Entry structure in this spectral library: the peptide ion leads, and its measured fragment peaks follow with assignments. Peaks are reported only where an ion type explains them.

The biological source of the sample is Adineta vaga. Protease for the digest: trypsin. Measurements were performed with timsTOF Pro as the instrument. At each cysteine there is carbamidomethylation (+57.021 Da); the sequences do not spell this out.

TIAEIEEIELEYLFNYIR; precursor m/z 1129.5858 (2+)
(286.178 11) b3
(415.220 51) b4
(451.266 14) y3
(510.298 13) b5-H2O
(528.306 24) b5
(565.310 59) y4
(657.355 26) b6
(712.381 100) y5
(768.368 19) b7-H2O
(786.391 30) b7
(825.462 63) y6
(857.425 10) y13-NH3++
(881.464 20) b8-H2O
(899.482 27) b8
(988.519 98) y7
(1010.505 26) b9-H2O
(1028.517 60) b9
(1070.534 8) y17-NH3++
(1117.564 18) y8
(1118.573 20) y8 isotope
(1141.600 10) b10
(1230.653 41) y9
(1359.704 27) y10
Probability correct: 99%

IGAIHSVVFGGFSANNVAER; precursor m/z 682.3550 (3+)
(292.130 5) internal-GFS
(304.164 5) y2
(375.202 16) y3
(430.718 9) y8++
(474.265 18) y4
(492.297 10) b5
(510.787 10) b11-H2O++
(523.757 8) y10-H2O++
(579.329 19) b6
(588.308 23) y5
(650.398 8) a7
(660.387 18) b7-H2O
(678.393 24) b7
(685.322 8) y6-NH3
(702.353 93) y6
(756.365 9) y7-NH3
(773.392 74) y7
(777.461 65) b8
(843.395 22) y8-NH3
(860.422 100) y8
(862.460 6) b18-H2O++
(924.527 20) b9
(981.555 13) b10
(1038.573 87) b11
(1064.515 6) y10
(1103.522 17) y11-H2O
(1104.497 6) y11-NH3
(1121.530 7) y11
(1185.643 18) b12
(1254.659 21) b13-H2O
(1272.680 17) b13
(1325.719 21) b14-H2O
(1553.774 6) y15
(1670.885 10) b17
Probability correct: 99%

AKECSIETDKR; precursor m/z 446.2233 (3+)
(286.187 9) y2-NH3
(303.216 15) y2
(361.151 7) internal-CSI
(418.240 24) y3
(490.194 6) internal-ECSI
(501.283 7) y4-H2O
(519.289 34) y4
(548.249 7) a5
(558.237 11) b5-H2O
(560.261 10) y9-H2O++
(569.266 10) y9++
(576.244 11) b5
(630.326 15) y5-H2O
(648.332 100) y5
(671.320 7) b6-H2O
(672.293 3) b6-NH3
(689.329 11) b6
(743.411 4) y6-H2O
(761.412 21) y6
(848.443 36) y7
Probability correct: 99%

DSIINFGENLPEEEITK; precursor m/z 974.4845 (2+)
(298.141 23) b3-H2O
(316.151 19) b3
(361.248 4) y3
(375.201 5) internal-INF
(429.235 18) b4
(490.289 7) y4
(515.285 4) a5
(526.251 10) b5-NH3
(543.277 17) b5
(598.269 5) internal-PEEEI
(619.332 8) y5
(673.320 12) b6-NH3
(690.347 33) b6
(747.369 9) b7
(827.413 6) y7-H2O
(845.426 100) y7
(858.394 5) b8-H2O
(876.407 6) b8
(958.508 17) y8
(990.455 6) b9
(1072.554 23) y9
(1103.539 24) b10
(1201.593 9) y10
(1258.618 33) y11
(1405.684 12) y12
(1519.728 34) y13
(1614.794 6) y14-H2O
(1632.819 23) y14
(1745.889 4) y15
(1947.950 47) precursor
Probability correct: 99%

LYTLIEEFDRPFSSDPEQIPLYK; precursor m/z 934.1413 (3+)
(249.159 7) a2
(277.154 8) b2
(360.194 8) b3-H2O
(378.203 9) b3
(463.294 10) a4
(473.276 11) b4-H2O
(491.286 10) b4
(520.313 27) y4
(576.373 7) a5
(586.361 5) b5-H2O
(604.371 20) b5
(733.414 12) b6
(761.459 6) y6
(898.929 5) b15-NH3++
(928.467 18) precursor-NH3+++
(987.551 31) y8
(1034.506 27) y17++
(1090.029 6) y18-H2O++
(1676.865 11) y14
(1791.897 14) y15
(1813.870 23) b15
(1938.954 18) y16
(2068.007 36) y17
(2168.013 10) b18
(2197.044 98) y18
(2310.130 58) y19
(2423.212 38) y20
(2524.256 25) y21
(2800.403 100) precursor
Probability correct: 99%